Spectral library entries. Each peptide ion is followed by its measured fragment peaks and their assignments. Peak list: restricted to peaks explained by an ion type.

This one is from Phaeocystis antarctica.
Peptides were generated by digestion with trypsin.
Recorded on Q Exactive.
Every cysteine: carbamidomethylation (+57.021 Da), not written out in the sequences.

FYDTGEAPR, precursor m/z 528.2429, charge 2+
74.061: 5 Imm-T
84.045: 3 Imm-E-H2O
102.055: 3 Imm-E
112.087: 3 Imm-R-NH3
120.081: 100 Imm-F
136.076: 88 Imm-Y
158.092: 2 y(1)-NH3
175.118: 12 y(1)
255.144: 12 y(2)-NH3
272.171: 6 y(2)
283.143: 44 a(2)
311.140: 4 b(2)
343.207: 11 y(3)
630.322: 21 y(6)
727.333: 3 y(7)-H2O
745.346: 38 y(7)
Reliability: 99%

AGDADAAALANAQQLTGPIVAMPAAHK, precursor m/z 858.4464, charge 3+
183.149: 19 int(PI-CO)
186.087: 9 int(AN)
187.072: 13 int(DA)
211.144: 10 int(PI)
214.118: 8 int(AAA)
244.093: 44 b(3)
257.125: 17 int(QQ)
258.108: 21 int(ADA)
266.161: 9 y(2)-H2O
284.172: 20 y(2)
287.135: 10 a(4)
302.099: 8 int(DAD)
315.129: 18 b(4)
328.161: 8 int(AQQ)
329.145: 15 int(ADAA)
355.207: 8 y(3)
359.120: 11 int(GDAD)
370.209: 10 int(QQL)
377.193: 11 int(PAAH)
412.145: 20 b(5)-H2O
430.157: 23 b(5)
441.244: 10 int(AQQL)
483.183: 15 b(6)-H2O
501.194: 17 b(6)
523.300: 100 y(5)
554.220: 14 b(7)-H2O
572.229: 21 b(7)
625.255: 12 b(8)-H2O
643.267: 25 b(8)
654.340: 30 y(6)
725.376: 45 y(7)
738.343: 7 b(9)-H2O
756.353: 19 b(9)
824.445: 38 y(8)
827.387: 10 b(10)
909.481: 7 y(18)++
1012.468: 9 b(12)
1034.586: 36 y(10)
1091.602: 53 y(11)
1192.652: 58 y(12)
1305.729: 25 y(13)
1433.799: 11 y(14)
Reliability: 99%